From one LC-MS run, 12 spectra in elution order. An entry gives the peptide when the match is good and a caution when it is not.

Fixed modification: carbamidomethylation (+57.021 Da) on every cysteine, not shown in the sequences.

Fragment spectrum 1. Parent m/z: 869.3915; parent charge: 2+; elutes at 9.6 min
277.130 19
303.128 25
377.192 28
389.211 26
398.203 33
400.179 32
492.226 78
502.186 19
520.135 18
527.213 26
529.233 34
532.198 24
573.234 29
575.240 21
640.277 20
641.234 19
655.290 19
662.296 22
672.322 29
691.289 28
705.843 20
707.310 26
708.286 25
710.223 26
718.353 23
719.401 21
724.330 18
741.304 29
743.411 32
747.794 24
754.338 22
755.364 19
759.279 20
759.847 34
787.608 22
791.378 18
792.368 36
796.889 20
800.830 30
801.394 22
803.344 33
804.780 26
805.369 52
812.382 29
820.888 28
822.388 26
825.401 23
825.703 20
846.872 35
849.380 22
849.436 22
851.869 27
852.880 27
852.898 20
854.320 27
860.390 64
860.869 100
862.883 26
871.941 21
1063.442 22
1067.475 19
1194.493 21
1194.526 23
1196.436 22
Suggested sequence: unassigned

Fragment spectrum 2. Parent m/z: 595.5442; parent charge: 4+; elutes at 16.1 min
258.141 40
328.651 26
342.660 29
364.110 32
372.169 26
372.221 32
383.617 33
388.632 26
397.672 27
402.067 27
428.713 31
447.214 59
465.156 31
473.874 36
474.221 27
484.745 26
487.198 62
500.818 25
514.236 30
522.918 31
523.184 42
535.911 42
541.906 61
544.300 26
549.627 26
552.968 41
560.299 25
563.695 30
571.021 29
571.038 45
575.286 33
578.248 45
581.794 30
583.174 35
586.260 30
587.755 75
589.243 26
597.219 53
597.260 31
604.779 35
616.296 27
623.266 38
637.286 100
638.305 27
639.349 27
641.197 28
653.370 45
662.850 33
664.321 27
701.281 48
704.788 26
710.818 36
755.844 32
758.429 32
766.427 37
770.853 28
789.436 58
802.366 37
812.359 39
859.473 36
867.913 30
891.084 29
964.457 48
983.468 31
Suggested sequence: no reliable match

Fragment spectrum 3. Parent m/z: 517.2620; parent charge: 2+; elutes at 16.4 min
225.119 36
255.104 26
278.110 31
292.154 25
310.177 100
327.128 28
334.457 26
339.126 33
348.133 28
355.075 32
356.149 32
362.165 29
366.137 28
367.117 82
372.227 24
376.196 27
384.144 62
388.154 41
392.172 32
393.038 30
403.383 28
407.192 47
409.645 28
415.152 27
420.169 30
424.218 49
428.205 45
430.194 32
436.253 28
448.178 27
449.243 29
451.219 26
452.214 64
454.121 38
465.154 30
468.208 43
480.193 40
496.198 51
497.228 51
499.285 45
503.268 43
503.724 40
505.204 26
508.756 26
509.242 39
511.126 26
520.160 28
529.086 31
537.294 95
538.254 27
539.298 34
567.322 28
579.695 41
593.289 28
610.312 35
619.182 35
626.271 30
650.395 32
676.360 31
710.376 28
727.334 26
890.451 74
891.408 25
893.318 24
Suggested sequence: GS[Dehydrated]QELLNYK 85%
Elemental formula: C46H72N12O15
Fragment assignments:
225.119 36 ?
255.104 26 b_3
278.110 31 ?
292.154 25 ?
310.177 100 y_2
327.128 28 internal S[Dehydrated]QE
334.457 26 ?
339.126 33 ?
348.133 28 ?
355.075 32 ?
356.149 32 a_4
362.165 29 ?
366.137 28 b_4-H2O
367.117 82 b_4-NH3
372.227 24 ?
376.196 27 ?
384.144 62 b_4
388.154 41 ?
392.172 32 ?
393.038 30 ?
403.383 28 ?
407.192 47 y_3-NH3
409.645 28 ?
415.152 27 ?
420.169 30 ?
424.218 49 y_3
428.205 45 ?
430.194 32 ?
436.253 28 ?
448.178 27 ?
449.243 29 ?
451.219 26 ?
452.214 64 ?
454.121 38 ?
465.154 30 ?
468.208 43 ?
480.193 40 ?
496.198 51 ?
497.228 51 b_5
499.285 45 ?
503.268 43 ?
503.724 40 ?
505.204 26 ?
508.756 26 precursor-NH3++
509.242 39 ?
511.126 26 ?
520.160 28 ?
529.086 31 ?
537.294 95 y_4
538.254 27 ?
539.298 34 ?
567.322 28 ?
579.695 41 ?
593.289 28 b_6-NH3
610.312 35 b_6
619.182 35 ?
626.271 30 ?
650.395 32 y_5
676.360 31 ?
710.376 28 ?
727.334 26 ?
890.451 74 y_7-NH3
891.408 25 ?
893.318 24 ?

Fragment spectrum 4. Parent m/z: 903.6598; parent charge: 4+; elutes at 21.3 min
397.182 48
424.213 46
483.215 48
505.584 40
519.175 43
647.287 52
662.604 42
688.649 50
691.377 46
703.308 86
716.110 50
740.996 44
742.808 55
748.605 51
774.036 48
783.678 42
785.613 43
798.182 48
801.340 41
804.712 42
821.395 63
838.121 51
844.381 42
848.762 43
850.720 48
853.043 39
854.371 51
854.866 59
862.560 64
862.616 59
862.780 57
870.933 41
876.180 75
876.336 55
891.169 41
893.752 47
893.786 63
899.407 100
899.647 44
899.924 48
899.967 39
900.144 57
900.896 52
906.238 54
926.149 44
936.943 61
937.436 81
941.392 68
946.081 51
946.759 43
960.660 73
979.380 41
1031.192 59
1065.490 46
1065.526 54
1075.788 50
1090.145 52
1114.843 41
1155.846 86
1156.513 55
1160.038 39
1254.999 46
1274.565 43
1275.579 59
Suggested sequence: no peptide assigned

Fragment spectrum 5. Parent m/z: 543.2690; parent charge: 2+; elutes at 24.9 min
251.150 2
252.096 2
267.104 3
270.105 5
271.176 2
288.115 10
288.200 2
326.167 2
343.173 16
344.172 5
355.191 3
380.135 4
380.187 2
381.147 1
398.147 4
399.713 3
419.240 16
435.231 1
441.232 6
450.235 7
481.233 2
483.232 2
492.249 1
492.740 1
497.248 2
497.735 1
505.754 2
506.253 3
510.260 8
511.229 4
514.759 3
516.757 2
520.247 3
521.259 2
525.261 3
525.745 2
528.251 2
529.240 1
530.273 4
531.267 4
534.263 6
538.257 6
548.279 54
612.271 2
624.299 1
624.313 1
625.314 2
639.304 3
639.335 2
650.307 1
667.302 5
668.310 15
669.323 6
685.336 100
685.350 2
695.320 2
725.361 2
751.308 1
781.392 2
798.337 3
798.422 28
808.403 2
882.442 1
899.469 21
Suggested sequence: GETLHEMLR 99%
Elemental formula: C45H76N14O15S; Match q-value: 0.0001
Fragment assignments:
251.150 2 internal LH
252.096 2 ?
267.104 3 internal HE
270.105 5 b_3-H2O
271.176 2 y_2-NH3
288.115 10 b_3
288.200 2 y_2
326.167 2 ?
343.173 16 y_5++
344.172 5 ?
355.191 3 ?
380.135 4 internal HEM-H2O
380.187 2 internal LHE
381.147 1 ?
398.147 4 internal HEM
399.713 3 y_6++
419.240 16 y_3
435.231 1 ?
441.232 6 y_7-H2O++
450.235 7 y_7++
481.233 2 internal ETLH
483.232 2 ?
492.249 1 ?
492.740 1 ?
497.248 2 ?
497.735 1 ?
505.754 2 y_8-H2O++
506.253 3 ?
510.260 8 a_5
511.229 4 internal LHEM
514.759 3 y_8++
516.757 2 ?
520.247 3 b_5-H2O
521.259 2 ?
525.261 3 ?
525.745 2 ?
528.251 2 ?
529.240 1 ?
530.273 4 y_4-H2O
531.267 4 ?
534.263 6 precursor-H2O++
538.257 6 b_5
548.279 54 y_4
612.271 2 ?
624.299 1 ?
624.313 1 ?
625.314 2 ?
639.304 3 a_6
639.335 2 ?
650.307 1 ?
667.302 5 b_6
668.310 15 y_5-NH3
669.323 6 ?
685.336 100 y_5
685.350 2 ?
695.320 2 ?
725.361 2 ?
751.308 1 ?
781.392 2 y_6-NH3
798.337 3 b_7
798.422 28 y_6
808.403 2 ?
882.442 1 y_7-NH3
899.469 21 y_7

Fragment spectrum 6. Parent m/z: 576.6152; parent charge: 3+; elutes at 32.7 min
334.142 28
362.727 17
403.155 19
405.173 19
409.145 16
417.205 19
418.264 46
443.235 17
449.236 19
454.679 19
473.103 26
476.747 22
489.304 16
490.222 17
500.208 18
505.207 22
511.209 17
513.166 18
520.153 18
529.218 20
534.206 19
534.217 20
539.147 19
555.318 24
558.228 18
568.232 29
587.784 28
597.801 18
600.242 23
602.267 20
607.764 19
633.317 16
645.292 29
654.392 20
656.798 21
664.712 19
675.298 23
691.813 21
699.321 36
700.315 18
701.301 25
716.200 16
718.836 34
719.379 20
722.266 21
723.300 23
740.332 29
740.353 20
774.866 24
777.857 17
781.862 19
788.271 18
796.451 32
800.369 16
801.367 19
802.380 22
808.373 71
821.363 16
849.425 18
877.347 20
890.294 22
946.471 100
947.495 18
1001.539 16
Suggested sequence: IYST[Dehydrated]SFTPMYHAVTK 15%; else IYSTS[Dehydrated]FTPMYHAVTK 10%; else IYS[Dehydrated]TSFTPMYHAVTK 10%
Fragment assignments (best match):
334.142 28 ?
362.727 17 ?
403.155 19 ?
405.173 19 ?
409.145 16 ?
417.205 19 ?
418.264 46 y_4
443.235 17 ?
449.236 19 ?
454.679 19 ?
473.103 26 ?
476.747 22 ?
489.304 16 ?
490.222 17 ?
500.208 18 ?
505.207 22 ?
511.209 17 ?
513.166 18 ?
520.153 18 ?
529.218 20 ?
534.206 19 ?
534.217 20 ?
539.147 19 ?
555.318 24 y_5
558.228 18 ?
568.232 29 ?
587.784 28 ?
597.801 18 y_10++
600.242 23 ?
602.267 20 ?
607.764 19 ?
633.317 16 ?
645.292 29 ?
654.392 20 ?
656.798 21 ?
664.712 19 ?
675.298 23 ?
691.813 21 ?
699.321 36 ?
700.315 18 ?
701.301 25 ?
716.200 16 ?
718.836 34 ?
719.379 20 ?
722.266 21 ?
723.300 23 ?
740.332 29 ?
740.353 20 ?
774.866 24 ?
777.857 17 ?
781.862 19 ?
788.271 18 ?
796.451 32 ?
800.369 16 ?
801.367 19 ?
802.380 22 ?
808.373 71 ?
821.363 16 ?
849.425 18 y_7
877.347 20 ?
890.294 22 ?
946.471 100 y_8
947.495 18 ?
1001.539 16 ?

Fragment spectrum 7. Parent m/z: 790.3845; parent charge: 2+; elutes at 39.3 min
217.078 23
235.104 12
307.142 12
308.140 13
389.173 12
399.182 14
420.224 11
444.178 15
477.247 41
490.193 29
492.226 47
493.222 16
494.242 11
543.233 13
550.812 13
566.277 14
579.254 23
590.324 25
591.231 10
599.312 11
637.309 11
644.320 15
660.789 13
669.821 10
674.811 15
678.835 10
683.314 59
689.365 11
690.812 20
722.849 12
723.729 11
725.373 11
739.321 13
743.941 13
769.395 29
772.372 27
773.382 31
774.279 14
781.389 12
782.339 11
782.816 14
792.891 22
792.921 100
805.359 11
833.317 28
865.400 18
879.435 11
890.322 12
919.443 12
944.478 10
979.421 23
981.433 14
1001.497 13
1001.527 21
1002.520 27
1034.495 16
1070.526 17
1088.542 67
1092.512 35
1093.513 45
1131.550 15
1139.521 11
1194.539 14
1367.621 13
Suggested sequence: YALGFQHALSPSTST 55%
Fragment assignments:
217.078 23 ?
235.104 12 b_2
307.142 12 ?
308.140 13 y_3
389.173 12 ?
399.182 14 ?
420.224 11 ?
444.178 15 ?
477.247 41 ?
490.193 29 ?
492.226 47 y_5
493.222 16 ?
494.242 11 ?
543.233 13 ?
550.812 13 ?
566.277 14 ?
579.254 23 y_6
590.324 25 ?
591.231 10 ?
599.312 11 ?
637.309 11 ?
644.320 15 ?
660.789 13 ?
669.821 10 ?
674.811 15 ?
678.835 10 b_13-NH3++
683.314 59 ?
689.365 11 ?
690.812 20 ?
722.849 12 ?
723.729 11 ?
725.373 11 ?
739.321 13 ?
743.941 13 ?
769.395 29 ?
772.372 27 ?
773.382 31 ?
774.279 14 ?
781.389 12 precursor-H2O++
782.339 11 ?
782.816 14 ?
792.891 22 ?
792.921 100 ?
805.359 11 ?
833.317 28 ?
865.400 18 ?
879.435 11 ?
890.322 12 ?
919.443 12 ?
944.478 10 ?
979.421 23 ?
981.433 14 ?
1001.497 13 ?
1001.527 21 b_9
1002.520 27 ?
1034.495 16 ?
1070.526 17 b_10-H2O
1088.542 67 b_10
1092.512 35 ?
1093.513 45 ?
1131.550 15 ?
1139.521 11 ?
1194.539 14 ?
1367.621 13 ?

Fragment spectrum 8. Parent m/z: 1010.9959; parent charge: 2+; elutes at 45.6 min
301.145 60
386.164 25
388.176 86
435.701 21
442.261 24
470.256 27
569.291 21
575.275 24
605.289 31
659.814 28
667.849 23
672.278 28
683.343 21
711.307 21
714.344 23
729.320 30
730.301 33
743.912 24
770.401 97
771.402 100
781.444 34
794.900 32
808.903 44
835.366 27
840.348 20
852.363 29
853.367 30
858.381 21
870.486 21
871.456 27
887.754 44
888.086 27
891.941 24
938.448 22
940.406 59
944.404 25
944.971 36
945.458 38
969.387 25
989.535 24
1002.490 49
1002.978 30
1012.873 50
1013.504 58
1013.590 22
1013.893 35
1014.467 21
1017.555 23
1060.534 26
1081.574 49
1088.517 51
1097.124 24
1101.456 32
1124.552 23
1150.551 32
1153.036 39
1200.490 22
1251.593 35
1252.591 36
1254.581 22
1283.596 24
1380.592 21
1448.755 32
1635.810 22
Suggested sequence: MGSHEPTISPLTPVSVSPAN 90%
Elemental formula: C87H141N23O30S; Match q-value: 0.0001
Fragment assignments:
301.145 60 y_3
386.164 25 ?
388.176 86 y_4
435.701 21 ?
442.261 24 ?
470.256 27 internal PVSVS
569.291 21 ?
575.275 24 ?
605.289 31 ?
659.814 28 ?
667.849 23 ?
672.278 28 ?
683.343 21 ?
711.307 21 ?
714.344 23 ?
729.320 30 ?
730.301 33 ?
743.912 24 ?
770.401 97 y_8
771.402 100 ?
781.444 34 ?
794.900 32 ?
808.903 44 ?
835.366 27 b_8-H2O
840.348 20 ?
852.363 29 ?
853.367 30 b_8
858.381 21 ?
870.486 21 ?
871.456 27 y_9
887.754 44 ?
888.086 27 ?
891.941 24 ?
938.448 22 ?
940.406 59 b_9
944.404 25 ?
944.971 36 b_19++
945.458 38 y_19++
969.387 25 ?
989.535 24 ?
1002.490 49 precursor-NH3++
1002.978 30 ?
1012.873 50 ?
1013.504 58 ?
1013.590 22 ?
1013.893 35 ?
1014.467 21 ?
1017.555 23 ?
1060.534 26 ?
1081.574 49 y_11
1088.517 51 ?
1097.124 24 ?
1101.456 32 ?
1124.552 23 ?
1150.551 32 b_11
1153.036 39 ?
1200.490 22 ?
1251.593 35 b_12
1252.591 36 b_12 isotope
1254.581 22 ?
1283.596 24 ?
1380.592 21 ?
1448.755 32 ?
1635.810 22 ?

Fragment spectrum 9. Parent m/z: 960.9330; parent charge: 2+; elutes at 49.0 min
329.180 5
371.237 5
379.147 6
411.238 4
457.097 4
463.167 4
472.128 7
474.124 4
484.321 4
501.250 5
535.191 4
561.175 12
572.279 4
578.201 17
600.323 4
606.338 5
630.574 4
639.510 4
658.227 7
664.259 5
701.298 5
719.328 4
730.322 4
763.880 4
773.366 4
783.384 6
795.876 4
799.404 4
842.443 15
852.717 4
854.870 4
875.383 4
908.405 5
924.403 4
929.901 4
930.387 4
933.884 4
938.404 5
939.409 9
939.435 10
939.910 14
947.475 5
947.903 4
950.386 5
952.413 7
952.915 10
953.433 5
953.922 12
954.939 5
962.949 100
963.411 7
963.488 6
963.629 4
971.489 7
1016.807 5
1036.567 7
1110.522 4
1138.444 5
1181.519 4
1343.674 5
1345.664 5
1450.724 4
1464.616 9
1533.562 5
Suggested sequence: K[Carbamyl]CMDPFQEPCTLPVR 40%
Fragment assignments:
329.180 5 ?
371.237 5 y_3
379.147 6 ?
411.238 4 ?
457.097 4 ?
463.167 4 ?
472.128 7 ?
474.124 4 ?
484.321 4 y_4
501.250 5 ?
535.191 4 ?
561.175 12 b_4-NH3
572.279 4 ?
578.201 17 b_4
600.323 4 ?
606.338 5 ?
630.574 4 ?
639.510 4 ?
658.227 7 b_5-NH3
664.259 5 ?
701.298 5 ?
719.328 4 ?
730.322 4 ?
763.880 4 ?
773.366 4 ?
783.384 6 ?
795.876 4 ?
799.404 4 ?
842.443 15 y_7
852.717 4 ?
854.870 4 ?
875.383 4 y_14++
908.405 5 ?
924.403 4 ?
929.901 4 ?
930.387 4 ?
933.884 4 ?
938.404 5 ?
939.409 9 ?
939.435 10 ?
939.910 14 ?
947.475 5 ?
947.903 4 ?
950.386 5 b_7
952.413 7 precursor-NH3++
952.915 10 precursor-NH3++ isotope
953.433 5 ?
953.922 12 ?
954.939 5 ?
962.949 100 ?
963.411 7 ?
963.488 6 ?
963.629 4 ?
971.489 7 y_8
1016.807 5 ?
1036.567 7 ?
1110.522 4 ?
1138.444 5 ?
1181.519 4 ?
1343.674 5 y_11
1345.664 5 ?
1450.724 4 ?
1464.616 9 ?
1533.562 5 ?

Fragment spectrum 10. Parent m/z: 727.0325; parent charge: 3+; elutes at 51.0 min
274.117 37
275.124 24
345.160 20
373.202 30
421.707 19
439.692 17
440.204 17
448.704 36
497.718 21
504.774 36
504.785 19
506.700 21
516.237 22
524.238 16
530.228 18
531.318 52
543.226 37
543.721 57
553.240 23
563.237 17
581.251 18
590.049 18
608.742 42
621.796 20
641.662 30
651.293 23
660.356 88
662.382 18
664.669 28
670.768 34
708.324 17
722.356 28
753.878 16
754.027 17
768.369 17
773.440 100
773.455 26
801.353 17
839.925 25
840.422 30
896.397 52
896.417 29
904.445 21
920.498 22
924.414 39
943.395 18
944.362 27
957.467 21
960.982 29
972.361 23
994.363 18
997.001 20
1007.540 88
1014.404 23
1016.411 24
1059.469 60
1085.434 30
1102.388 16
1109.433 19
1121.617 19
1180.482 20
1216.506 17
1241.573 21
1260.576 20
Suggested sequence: STALEHQEYISFLEDLKR 90%
Elemental formula: C97H151N25O32; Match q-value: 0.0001
Fragment assignments:
274.117 37 ?
275.124 24 ?
345.160 20 ?
373.202 30 b_4
421.707 19 ?
439.692 17 b_8-H2O++
440.204 17 b_8-NH3++
448.704 36 b_8++
497.718 21 ?
504.774 36 ?
504.785 19 ?
506.700 21 ?
516.237 22 ?
524.238 16 ?
530.228 18 b_9++
531.318 52 y_4
543.226 37 ?
543.721 57 ?
553.240 23 ?
563.237 17 ?
581.251 18 ?
590.049 18 ?
608.742 42 ?
621.796 20 b_11-NH3++
641.662 30 ?
651.293 23 ?
660.356 88 y_5
662.382 18 ?
664.669 28 ?
670.768 34 ?
708.324 17 ?
722.356 28 ?
753.878 16 ?
754.027 17 ?
768.369 17 ?
773.440 100 ?
773.455 26 y_6
801.353 17 ?
839.925 25 ?
840.422 30 ?
896.397 52 ?
896.417 29 b_8
904.445 21 ?
920.498 22 y_7
924.414 39 ?
943.395 18 ?
944.362 27 ?
957.467 21 ?
960.982 29 ?
972.361 23 ?
994.363 18 ?
997.001 20 ?
1007.540 88 y_8
1014.404 23 ?
1016.411 24 ?
1059.469 60 b_9
1085.434 30 ?
1102.388 16 ?
1109.433 19 ?
1121.617 19 ?
1180.482 20 ?
1216.506 17 ?
1241.573 21 b_11-H2O
1260.576 20 ?

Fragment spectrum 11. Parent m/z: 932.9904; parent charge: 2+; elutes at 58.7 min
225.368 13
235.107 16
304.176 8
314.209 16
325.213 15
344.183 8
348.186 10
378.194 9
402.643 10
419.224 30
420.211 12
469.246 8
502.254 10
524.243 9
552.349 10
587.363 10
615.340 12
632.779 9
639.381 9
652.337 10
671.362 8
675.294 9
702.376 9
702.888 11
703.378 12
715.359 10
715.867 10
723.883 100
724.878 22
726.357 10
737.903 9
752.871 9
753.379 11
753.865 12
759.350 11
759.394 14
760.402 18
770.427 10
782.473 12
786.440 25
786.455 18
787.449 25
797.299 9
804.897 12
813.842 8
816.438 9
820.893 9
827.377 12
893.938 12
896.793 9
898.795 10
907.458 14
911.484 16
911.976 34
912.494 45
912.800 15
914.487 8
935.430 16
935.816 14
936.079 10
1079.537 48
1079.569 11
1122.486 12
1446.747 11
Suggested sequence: SFLAPVK[Carbamyl]PVNFVSSSSR 40%
Fragment assignments:
225.368 13 ?
235.107 16 b_2
304.176 8 ?
314.209 16 ?
325.213 15 ?
344.183 8 ?
348.186 10 b_3
378.194 9 ?
402.643 10 ?
419.224 30 b_4
420.211 12 ?
469.246 8 ?
502.254 10 ?
524.243 9 ?
552.349 10 ?
587.363 10 ?
615.340 12 b_6
632.779 9 ?
639.381 9 ?
652.337 10 ?
671.362 8 ?
675.294 9 ?
702.376 9 ?
702.888 11 ?
703.378 12 ?
715.359 10 y_13-NH3++
715.867 10 y_13-NH3++ isotope
723.883 100 y_13++
724.878 22 ?
726.357 10 ?
737.903 9 ?
752.871 9 ?
753.379 11 ?
753.865 12 ?
759.350 11 ?
759.394 14 y_14++
760.402 18 ?
770.427 10 ?
782.473 12 ?
786.440 25 ?
786.455 18 b_7
787.449 25 ?
797.299 9 ?
804.897 12 ?
813.842 8 ?
816.438 9 ?
820.893 9 ?
827.377 12 ?
893.938 12 ?
896.793 9 ?
898.795 10 ?
907.458 14 ?
911.484 16 ?
911.976 34 ?
912.494 45 ?
912.800 15 ?
914.487 8 ?
935.430 16 ?
935.816 14 ?
936.079 10 ?
1079.537 48 y_10
1079.569 11 b_10-NH3
1122.486 12 ?
1446.747 11 y_13

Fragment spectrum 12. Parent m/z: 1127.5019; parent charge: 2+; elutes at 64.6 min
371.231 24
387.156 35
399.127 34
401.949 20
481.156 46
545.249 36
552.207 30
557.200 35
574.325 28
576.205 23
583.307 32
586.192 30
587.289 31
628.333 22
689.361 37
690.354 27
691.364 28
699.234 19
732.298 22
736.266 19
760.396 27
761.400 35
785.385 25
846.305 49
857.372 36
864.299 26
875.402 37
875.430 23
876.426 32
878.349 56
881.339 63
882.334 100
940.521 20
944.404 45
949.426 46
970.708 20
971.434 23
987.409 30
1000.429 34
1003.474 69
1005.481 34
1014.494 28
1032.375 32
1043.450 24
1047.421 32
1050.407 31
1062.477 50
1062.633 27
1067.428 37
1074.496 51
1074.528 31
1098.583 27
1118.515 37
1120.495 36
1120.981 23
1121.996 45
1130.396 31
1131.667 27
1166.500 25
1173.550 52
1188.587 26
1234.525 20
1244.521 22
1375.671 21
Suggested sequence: MSETGNNFWLAQDAN[Deamidated]GAIWK 65%
Fragment assignments:
371.231 24 ?
387.156 35 ?
399.127 34 ?
401.949 20 ?
481.156 46 ?
545.249 36 ?
552.207 30 ?
557.200 35 ?
574.325 28 y_5
576.205 23 ?
583.307 32 ?
586.192 30 ?
587.289 31 ?
628.333 22 ?
689.361 37 y_6
690.354 27 ?
691.364 28 ?
699.234 19 ?
732.298 22 ?
736.266 19 ?
760.396 27 y_7
761.400 35 ?
785.385 25 ?
846.305 49 ?
857.372 36 ?
864.299 26 ?
875.402 37 ?
875.430 23 y_8
876.426 32 ?
878.349 56 ?
881.339 63 b_8
882.334 100 ?
940.521 20 ?
944.404 45 ?
949.426 46 ?
970.708 20 ?
971.434 23 ?
987.409 30 ?
1000.429 34 ?
1003.474 69 y_9
1005.481 34 ?
1014.494 28 ?
1032.375 32 ?
1043.450 24 ?
1047.421 32 ?
1050.407 31 b_9-NH3
1062.477 50 ?
1062.633 27 ?
1067.428 37 b_9
1074.496 51 ?
1074.528 31 y_10
1098.583 27 ?
1118.515 37 precursor-H2O++
1120.495 36 ?
1120.981 23 ?
1121.996 45 ?
1130.396 31 ?
1131.667 27 ?
1166.500 25 ?
1173.550 52 ?
1188.587 26 ?
1234.525 20 b_11-NH3
1244.521 22 ?
1375.671 21 ?

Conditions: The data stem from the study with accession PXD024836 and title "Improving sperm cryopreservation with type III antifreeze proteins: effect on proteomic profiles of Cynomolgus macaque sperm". Washed sperm were sonicated in lysis buffer, and protein was quantified by BCA and digested with trypsin. Peptides were separated on a 25 cm C18 column with a nanoElute UHPLC and analysed label-free on a timsTOF Pro in PASEF mode. Sample conditions: organism: Macaca fascicularis; material: sperm. Protein cleavage by trypsin. Source instrument: timsTOF Pro.